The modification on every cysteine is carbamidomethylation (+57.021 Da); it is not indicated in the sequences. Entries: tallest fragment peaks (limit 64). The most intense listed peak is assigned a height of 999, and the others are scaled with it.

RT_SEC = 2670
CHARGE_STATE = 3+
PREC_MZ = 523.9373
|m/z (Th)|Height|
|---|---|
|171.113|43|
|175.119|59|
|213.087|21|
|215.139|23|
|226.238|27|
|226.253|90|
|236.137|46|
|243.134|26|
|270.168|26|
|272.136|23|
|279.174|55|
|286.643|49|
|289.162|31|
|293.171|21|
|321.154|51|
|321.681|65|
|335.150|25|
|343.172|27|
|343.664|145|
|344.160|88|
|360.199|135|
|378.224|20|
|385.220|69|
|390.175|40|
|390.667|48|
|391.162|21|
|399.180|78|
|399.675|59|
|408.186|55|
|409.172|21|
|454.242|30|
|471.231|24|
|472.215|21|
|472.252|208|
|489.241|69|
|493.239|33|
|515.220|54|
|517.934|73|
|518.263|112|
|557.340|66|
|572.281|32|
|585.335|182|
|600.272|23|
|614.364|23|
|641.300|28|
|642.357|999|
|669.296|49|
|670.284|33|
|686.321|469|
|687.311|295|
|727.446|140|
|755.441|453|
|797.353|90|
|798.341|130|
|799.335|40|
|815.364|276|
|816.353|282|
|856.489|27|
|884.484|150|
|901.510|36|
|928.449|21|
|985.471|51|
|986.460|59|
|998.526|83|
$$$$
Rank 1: RLDSIGLENT[Dehydrated]EANR, 90%
Mods: dehydration on T10
Chemical formula: C64H108N22O24
Theoretical neutral mass: 1568.7907 Da
Error: -0.4 ppm
Share of listed intensity explained: 78%
Backbone bonds with an ion: 11 of 13
Neutral mass: 1568.790 Da
Stretches of unproven order: R1-D3
Ions assigned: 642.357 is b6 | 686.321 is y6 | 755.441 is b7 | 815.364 is y7 | 472.252 is b4 | 585.335 is b5 | 884.484 is b8 | 343.664 is y6++ | 727.446 is a7 | 360.199 is y3 | 798.341 is y7-NH3 | 518.263 is parent-NH3+++ | 797.353 is y7-H2O | 998.526 is b9 | 399.180 is y7-H2O++ | 517.934 is parent-H2O+++ | 385.220 is b3 | 489.241 is y4 | 557.340 is a5 | 321.681 is b6++ | 175.119 is y1 | 399.675 is y7-NH3++ | 408.186 is y7++ | 985.471 is y9 | 286.643 is y5++ | 669.296 is y6-NH3 | 171.113 is internal IG | 493.239 is y9++ | 572.281 is y5 | 289.162 is y2 | 454.242 is b4-H2O | 856.489 is a8 | 343.172 is y3-NH3 | 243.134 is internal LE | 335.150 is y6-NH3++ | 471.231 is y4-H2O | 215.139 is internal LE-CO | 614.364 is a6 | 272.136 is y2-NH3 | 213.087 is internal T[Dehydrated]E | 293.171 is b5++ | 472.215 is y4-NH3 | 928.449 is y8 | 378.224 is b7++

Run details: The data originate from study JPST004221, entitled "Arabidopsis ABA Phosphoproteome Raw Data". Origin (species): Arabidopsis thaliana. Conditions of this sample: strain: Col-0; genotype: wild type; material: shoot; treatment: abscisic acid (ABA); dose: 50 µM; time: 90 min; extract: phosphopeptide enrichment (HAMMOC). Digestion of the proteins employed trypsin. MS2 spectra: HCD, acquired on Q Exactive.